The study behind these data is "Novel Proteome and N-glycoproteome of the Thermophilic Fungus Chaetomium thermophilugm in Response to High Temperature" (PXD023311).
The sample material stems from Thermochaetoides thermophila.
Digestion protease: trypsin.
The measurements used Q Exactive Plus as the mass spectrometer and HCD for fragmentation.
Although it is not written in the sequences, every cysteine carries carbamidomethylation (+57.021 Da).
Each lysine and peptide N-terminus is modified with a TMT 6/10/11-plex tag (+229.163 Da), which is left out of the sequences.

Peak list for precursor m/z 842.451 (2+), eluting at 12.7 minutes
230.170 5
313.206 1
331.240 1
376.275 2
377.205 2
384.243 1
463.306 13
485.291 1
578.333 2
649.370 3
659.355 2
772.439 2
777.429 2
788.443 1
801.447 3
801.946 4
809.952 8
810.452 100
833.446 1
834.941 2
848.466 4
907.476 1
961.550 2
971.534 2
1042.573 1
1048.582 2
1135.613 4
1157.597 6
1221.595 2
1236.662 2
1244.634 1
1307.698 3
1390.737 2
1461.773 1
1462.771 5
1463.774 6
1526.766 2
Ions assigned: 810.452 -> precursor-CH4SO^2; 463.306 -> y2; 1157.597 -> b10-CH4SO; 230.170 -> intact tag; 848.466 -> y6; 1135.613 -> y9; 1307.698 -> y11; 649.370 -> y4; 772.439 -> b6-CH4SO; 1236.662 -> y10; 777.429 -> y5; 578.333 -> y3; 971.534 -> b8-CH4SO; 1221.595 -> b10; 659.355 -> b5-CH4SO; 961.550 -> y7; 1048.582 -> y8; 377.205 -> b1; 376.275 -> y1; 833.446 -> precursor-H2O^2; 1244.634 -> b11-CH4SO; 485.291 -> b3-CH4SO; 384.243 -> b2-CH4SO; 907.476 -> b7; 1042.573 -> b9-CH4SO
Candidate: M(+15.99)ATSSLAQADSK
Estimated confidence: confident, 99%
PTMs: oxidation on M1
Chemical formula: C64[13C]8H124N16[15N]2O25S
Intensity explained: 83%
Protein match: coproporphyrinogen oxidase (CTHT_0005000, G0RY10)
Protein positions: 1-12